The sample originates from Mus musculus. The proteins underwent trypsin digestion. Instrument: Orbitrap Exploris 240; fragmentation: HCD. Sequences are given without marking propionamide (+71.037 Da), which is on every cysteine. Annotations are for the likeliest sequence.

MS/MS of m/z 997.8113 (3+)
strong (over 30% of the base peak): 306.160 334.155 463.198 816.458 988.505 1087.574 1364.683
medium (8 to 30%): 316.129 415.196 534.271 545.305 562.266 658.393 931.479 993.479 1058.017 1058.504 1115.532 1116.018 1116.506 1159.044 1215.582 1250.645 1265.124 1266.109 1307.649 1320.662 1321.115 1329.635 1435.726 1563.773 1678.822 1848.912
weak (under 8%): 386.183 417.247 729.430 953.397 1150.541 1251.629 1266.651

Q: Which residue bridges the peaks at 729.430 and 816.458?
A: A gap of 87.028 fits serine (S), residue mass 87.032.

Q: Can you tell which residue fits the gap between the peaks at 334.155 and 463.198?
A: The match is glutamate (E): gap 129.043, residue mass 129.043.

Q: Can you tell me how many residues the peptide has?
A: 27 residues in total.

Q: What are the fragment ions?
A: 417.247 y3; 545.305 y4; 658.393 y5; 729.430 y6; 816.458 y7; 931.479 y8; 988.505 y9; 1087.574 y10; 1250.645 y11; 1307.649 y12; 1364.683 y13; 1435.726 y14; 1563.773 y15; 1678.822 y16; 1848.912 y18; 993.479 y19^2; 1058.017 y20^2; 1115.532 y21^2; 1159.044 y22^2; 1215.582 y23^2; 1265.124 y24^2; 1329.635 y25^2; 334.155 b2; 463.198 b3; 562.266 b4; 1150.541 y22-17^2; 1321.115 y25-17^2; 306.160 a2; 534.271 a4; 316.129 int WE; 415.196 int WEV

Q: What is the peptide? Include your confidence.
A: FWEVISDEHGIDQAGGYVGDSALQLER - 99%

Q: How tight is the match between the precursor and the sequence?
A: Computed m/z 997.8088, giving +2.5 ppm error.

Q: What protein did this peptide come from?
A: Tubulin beta-6 chain (Tubb6, Q922F4), residues 20 to 46.